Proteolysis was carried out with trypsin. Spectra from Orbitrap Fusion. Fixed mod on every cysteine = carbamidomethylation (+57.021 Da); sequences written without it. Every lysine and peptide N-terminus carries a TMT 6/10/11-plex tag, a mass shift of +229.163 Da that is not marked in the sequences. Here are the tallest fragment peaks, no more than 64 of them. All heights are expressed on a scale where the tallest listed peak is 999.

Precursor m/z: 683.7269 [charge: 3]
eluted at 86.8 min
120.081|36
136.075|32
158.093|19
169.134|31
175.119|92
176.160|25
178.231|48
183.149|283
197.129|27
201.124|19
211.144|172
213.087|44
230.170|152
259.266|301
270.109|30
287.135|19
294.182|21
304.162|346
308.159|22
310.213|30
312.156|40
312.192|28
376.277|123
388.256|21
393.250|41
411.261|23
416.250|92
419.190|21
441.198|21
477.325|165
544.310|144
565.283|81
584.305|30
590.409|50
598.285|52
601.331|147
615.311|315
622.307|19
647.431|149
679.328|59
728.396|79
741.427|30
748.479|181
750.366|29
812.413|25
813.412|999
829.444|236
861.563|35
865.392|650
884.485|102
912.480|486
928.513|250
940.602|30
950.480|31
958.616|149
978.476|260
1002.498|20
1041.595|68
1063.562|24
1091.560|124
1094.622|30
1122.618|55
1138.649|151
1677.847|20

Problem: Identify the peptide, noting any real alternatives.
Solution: YGDGGADLLPLTGLTK
ID confidence: almost certain
Alternative assignments: -

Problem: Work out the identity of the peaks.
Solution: 136.075 is immonium Y | 230.170 is intact tag | 294.182 is int PLT-H2O | 312.192 is int PLT | 376.277 is y1 | 477.325 is y2 | 565.283 is b3 | 590.409 is y3 | 622.307 is b4 | 647.431 is y4 | 679.328 is b5 | 748.479 is y5 | 750.366 is b6 | 861.563 is y6 | 865.392 is b7 | 940.602 is y7-H2O | 950.480 is a8 | 958.616 is y7 | 978.476 is b8 | 1063.562 is a9 | 1091.560 is b9